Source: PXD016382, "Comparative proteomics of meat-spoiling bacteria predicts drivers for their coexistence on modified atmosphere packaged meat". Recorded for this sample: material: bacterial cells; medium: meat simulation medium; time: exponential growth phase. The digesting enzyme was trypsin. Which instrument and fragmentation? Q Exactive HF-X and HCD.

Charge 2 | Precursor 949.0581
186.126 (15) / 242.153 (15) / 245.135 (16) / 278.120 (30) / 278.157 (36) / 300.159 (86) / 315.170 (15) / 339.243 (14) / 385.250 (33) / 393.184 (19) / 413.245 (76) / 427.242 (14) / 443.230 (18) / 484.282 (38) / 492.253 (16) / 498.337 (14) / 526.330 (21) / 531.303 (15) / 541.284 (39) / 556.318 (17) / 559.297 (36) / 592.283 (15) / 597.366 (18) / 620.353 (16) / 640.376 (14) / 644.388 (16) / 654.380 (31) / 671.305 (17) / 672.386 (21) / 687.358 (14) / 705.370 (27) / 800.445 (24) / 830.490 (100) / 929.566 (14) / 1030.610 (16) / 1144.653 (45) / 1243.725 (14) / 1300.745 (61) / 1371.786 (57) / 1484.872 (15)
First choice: IADLLAGVNTVPIKVDMK
Probability: 0.99
Modifications: none
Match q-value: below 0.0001
Measured neutral mass: 1896.102 Da
Peak identities: 242.153 (LAG internal), 278.157 (y2), 300.159 (b3), 315.170 (VNT internal), 339.243 (PIK internal), 385.250 (a4), 393.184 (y3), 413.245 (b4), 492.253 (y4), 498.337 (a5), 526.330 (b5), 597.366 (b6), 620.353 (y5), 830.490 (y7), 929.566 (y8), 1030.610 (y9), 1144.653 (y10), 1243.725 (y11), 1300.745 (y12), 1371.786 (y13), 1484.872 (y14)